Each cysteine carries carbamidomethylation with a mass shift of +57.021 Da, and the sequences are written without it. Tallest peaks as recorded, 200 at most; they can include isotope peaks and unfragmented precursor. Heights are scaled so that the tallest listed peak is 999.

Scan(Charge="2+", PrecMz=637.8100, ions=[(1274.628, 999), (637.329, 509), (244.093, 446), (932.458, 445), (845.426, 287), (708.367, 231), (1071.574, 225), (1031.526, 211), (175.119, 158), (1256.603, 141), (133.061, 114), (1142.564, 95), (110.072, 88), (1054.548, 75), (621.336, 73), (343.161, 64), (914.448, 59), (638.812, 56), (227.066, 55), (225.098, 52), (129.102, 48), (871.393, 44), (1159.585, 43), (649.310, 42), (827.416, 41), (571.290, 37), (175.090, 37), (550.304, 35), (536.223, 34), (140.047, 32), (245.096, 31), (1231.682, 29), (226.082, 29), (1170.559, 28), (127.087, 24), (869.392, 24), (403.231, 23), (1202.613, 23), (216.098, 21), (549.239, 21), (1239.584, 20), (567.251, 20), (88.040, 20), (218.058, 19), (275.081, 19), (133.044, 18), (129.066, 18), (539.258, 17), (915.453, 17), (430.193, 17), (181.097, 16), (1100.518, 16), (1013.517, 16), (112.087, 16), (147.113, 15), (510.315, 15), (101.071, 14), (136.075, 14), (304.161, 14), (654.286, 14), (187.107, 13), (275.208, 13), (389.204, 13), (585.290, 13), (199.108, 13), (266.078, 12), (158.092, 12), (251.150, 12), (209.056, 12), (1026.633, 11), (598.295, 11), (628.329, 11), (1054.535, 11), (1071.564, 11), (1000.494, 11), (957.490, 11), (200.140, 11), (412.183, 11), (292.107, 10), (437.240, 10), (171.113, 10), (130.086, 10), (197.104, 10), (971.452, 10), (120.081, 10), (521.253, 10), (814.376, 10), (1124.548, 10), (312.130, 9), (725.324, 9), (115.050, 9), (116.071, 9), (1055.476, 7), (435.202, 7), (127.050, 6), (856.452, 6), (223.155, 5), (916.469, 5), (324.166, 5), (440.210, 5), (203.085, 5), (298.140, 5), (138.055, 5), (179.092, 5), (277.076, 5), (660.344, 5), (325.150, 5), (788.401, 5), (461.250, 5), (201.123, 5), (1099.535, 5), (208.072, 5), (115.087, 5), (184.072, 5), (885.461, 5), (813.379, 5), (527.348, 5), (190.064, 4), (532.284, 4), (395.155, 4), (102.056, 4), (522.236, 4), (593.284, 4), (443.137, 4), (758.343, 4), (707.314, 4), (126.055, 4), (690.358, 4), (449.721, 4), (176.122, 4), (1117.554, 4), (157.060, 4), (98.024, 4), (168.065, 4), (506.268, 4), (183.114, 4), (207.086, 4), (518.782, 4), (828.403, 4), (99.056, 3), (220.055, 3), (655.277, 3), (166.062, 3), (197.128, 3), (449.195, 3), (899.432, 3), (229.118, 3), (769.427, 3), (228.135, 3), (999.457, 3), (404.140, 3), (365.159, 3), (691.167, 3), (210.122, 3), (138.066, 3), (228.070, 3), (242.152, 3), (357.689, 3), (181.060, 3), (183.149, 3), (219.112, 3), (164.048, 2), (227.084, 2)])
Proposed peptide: DQVSHSAFVER - 0.99
Formula: C54H83N17O19
Calculated mass: 1273.6051 Da
Share of listed intensity explained: 48%
Bond coverage: 10 of 10
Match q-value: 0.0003
Labelled peaks:
244.093 b(2)
932.458 y(8)
845.426 y(7)
708.367 y(6)
1031.526 y(9)
175.119 y(1)
1142.564 y(10)-NH3
110.072 immonium H
621.336 y(5)
343.161 b(3)
914.448 y(8)-H2O
227.066 b(2)-NH3
225.098 internal SH
1159.585 y(10)
827.416 y(7)-H2O
571.290 y(10)-H2O^2
550.304 y(4)
245.096 b(2)+i
226.082 b(2)-H2O
403.231 y(3)
216.098 a(2)
549.239 b(5)-H2O
567.251 b(5)
88.040 a(1)
539.258 a(5)
915.453 y(8)-H2O+i
430.193 b(4)
1013.517 y(9)-H2O
112.087 immonium R-NH3
101.071 immonium Q
304.161 y(2)
654.286 b(6)
187.107 internal VS
158.092 y(1)-NH3
200.140 internal QV-CO
412.183 b(4)-H2O
197.104 internal SH-CO
971.452 b(9)
120.081 immonium F
312.130 internal SHS
725.324 b(7)
324.166 internal VSH
325.150 b(3)-H2O
201.123 internal VE-CO
532.284 y(4)-H2O
102.056 immonium E
707.314 b(7)-H2O
690.358 y(6)-H2O
176.122 y(1)+i
207.086 internal SH-H2O
828.403 y(7)-NH3
229.118 internal VE
228.135 internal QV
228.070 b(2)-NH3+i
219.112 internal AF
227.084 b(2)-H2O+i

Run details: Species sampled: Nematostella vectensis. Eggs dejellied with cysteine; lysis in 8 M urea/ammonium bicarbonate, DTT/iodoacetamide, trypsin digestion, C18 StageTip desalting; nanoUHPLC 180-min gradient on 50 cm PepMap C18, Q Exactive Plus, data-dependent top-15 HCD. Enzyme used for proteolysis: trypsin. These are deconvoluted peaks, so an ion of higher charge, the precursor included, can appear at its 1+ m/z.